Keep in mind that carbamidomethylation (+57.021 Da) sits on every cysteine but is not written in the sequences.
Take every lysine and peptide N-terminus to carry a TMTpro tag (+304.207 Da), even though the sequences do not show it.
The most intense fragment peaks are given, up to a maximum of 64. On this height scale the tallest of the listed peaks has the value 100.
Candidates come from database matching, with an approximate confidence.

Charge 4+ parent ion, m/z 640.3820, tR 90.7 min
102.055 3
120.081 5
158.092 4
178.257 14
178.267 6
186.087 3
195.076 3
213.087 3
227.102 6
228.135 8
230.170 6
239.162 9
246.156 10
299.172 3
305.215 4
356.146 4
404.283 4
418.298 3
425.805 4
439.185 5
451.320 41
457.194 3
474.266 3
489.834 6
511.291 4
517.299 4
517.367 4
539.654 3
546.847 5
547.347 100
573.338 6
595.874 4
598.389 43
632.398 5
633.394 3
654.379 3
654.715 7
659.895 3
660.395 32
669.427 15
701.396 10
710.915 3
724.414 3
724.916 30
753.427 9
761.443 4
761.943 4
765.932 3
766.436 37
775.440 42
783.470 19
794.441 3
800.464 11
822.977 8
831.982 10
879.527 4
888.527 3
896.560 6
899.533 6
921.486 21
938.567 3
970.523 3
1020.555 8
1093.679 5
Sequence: LKGADPEETILNAFK, probability 99%
Modifications: only the fixed ones
Chemical formula: C98[13C]21H195N21[15N]6O33
Theoretical neutral mass: 2557.4937 Da
Intensity explained: 71%
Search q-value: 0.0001
Protein match: Myosin regulatory light chain 2, ventricular/cardiac muscle isoform (Myl2, P51667)
Position in protein: 90-104
Protein's organism: Mus musculus
Precursor neutral mass: 2557.499 Da
Matched peaks:
102.055	imm(E)
120.081	imm(F)
158.092	internal-NA-CO
186.087	internal-NA
213.087	internal-DP
227.102	internal-PE
228.135	internal-LN
299.172	internal-LNA
305.215	intact tag
356.146	internal-PEE
418.298	b(1)
425.805	b(2)²⁺
451.320	y(1)
457.194	internal-PEET
489.834	b(4)²⁺
547.347	b(5)²⁺
595.874	b(6)²⁺
598.389	y(2)
660.395	b(7)²⁺
669.427	y(3)
724.414	y(10)-H2O²⁺
724.916	b(8)²⁺
766.436	y(4)-NH3
775.440	b(9)²⁺
783.470	y(4)
822.977	b(10)-H2O²⁺
831.982	b(10)²⁺
879.527	y(5)-NH3
888.527	b(11)²⁺
896.560	y(5)
1093.679	b(5)

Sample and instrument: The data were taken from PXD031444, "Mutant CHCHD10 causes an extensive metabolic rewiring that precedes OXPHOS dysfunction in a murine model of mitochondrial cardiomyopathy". The sample material stems from Mus musculus. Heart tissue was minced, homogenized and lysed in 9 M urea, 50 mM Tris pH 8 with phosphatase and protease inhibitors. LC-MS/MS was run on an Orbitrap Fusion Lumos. The sample: material: heart. Cleaved with trypsin. Run on Orbitrap Fusion Lumos, fragmented with HCD.